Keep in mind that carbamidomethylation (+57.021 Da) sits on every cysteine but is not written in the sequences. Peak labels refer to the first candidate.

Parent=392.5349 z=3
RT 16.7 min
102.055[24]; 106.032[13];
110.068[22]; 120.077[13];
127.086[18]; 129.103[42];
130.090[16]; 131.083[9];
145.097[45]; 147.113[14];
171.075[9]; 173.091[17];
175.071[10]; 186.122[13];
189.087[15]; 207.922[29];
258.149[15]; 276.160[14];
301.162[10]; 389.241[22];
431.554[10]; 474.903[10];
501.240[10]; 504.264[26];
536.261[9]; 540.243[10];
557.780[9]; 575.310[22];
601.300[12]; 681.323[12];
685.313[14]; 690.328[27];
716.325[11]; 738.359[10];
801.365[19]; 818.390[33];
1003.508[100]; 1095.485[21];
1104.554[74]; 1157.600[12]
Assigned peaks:
m/z 147.113: y1
m/z 276.160: y2
m/z 389.241: y3
m/z 504.264: y4
m/z 575.310: y5
m/z 690.328: y6
m/z 818.390: y7
m/z 1003.508: y9
m/z 1104.554: y10
m/z 173.091: b2
m/z 601.300: b6
m/z 129.103: y1-18
m/z 258.149: y2-18
m/z 801.365: y7-17
m/z 145.097: a2
m/z 186.122: GK internal
m/z 102.055: imm(E)
Possible sequences:
  ATGKQDADIEK (0.99)
Modified residues: none; Molecular formula: C48H82N14O20; Calculated mass: 1174.5830 Da; Mass error: -0.1 ppm; Share of listed intensity explained: 63%; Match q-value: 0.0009; From protein: TEP1-F (Q8IT76); Organism: Ornithodoros moubata; Measured neutral mass: 1174.583 Da

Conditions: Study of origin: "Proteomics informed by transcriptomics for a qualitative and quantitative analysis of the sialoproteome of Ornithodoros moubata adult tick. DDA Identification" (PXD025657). Source species: Ornithodoros moubata. Recorded for this sample: material: saliva; time: adult. Digested with trypsin. MS used: TripleTOF 6600.